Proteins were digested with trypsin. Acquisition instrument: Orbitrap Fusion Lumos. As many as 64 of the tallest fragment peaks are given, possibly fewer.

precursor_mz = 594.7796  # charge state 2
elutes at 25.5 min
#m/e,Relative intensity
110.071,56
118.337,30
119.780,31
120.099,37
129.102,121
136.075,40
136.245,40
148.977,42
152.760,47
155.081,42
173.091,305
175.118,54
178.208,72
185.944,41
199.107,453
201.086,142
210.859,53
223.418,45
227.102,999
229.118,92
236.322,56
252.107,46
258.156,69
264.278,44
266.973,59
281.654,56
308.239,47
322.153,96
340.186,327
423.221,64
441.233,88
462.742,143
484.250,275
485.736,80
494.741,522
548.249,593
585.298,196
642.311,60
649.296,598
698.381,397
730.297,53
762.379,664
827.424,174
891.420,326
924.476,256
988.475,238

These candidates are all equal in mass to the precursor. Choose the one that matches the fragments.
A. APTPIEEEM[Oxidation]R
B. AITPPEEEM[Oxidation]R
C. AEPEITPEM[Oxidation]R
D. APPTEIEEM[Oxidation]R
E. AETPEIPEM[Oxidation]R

The peptide is AEPEITPEM[Oxidation]R (C).

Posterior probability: 0.99
Labelled peaks: 227.102 EP internal, 762.379 y6, 649.296 y5, 548.249 y4, 494.741 y8(2+), 199.107 TP internal, 698.381 y6-CH4SO, 340.186 PEI internal, 891.420 y7, 173.091 a2, 484.250 y4-CH4SO, 924.476 y8-CH4SO, 988.475 y8, 585.298 y5-CH4SO, 827.424 y7-CH4SO, 462.742 y8-CH4SO(2+), 201.086 b2, 322.153 y2, 441.233 PEIT internal, 485.736 y8-H2O(2+), 258.156 y2-CH4SO, 175.118 y1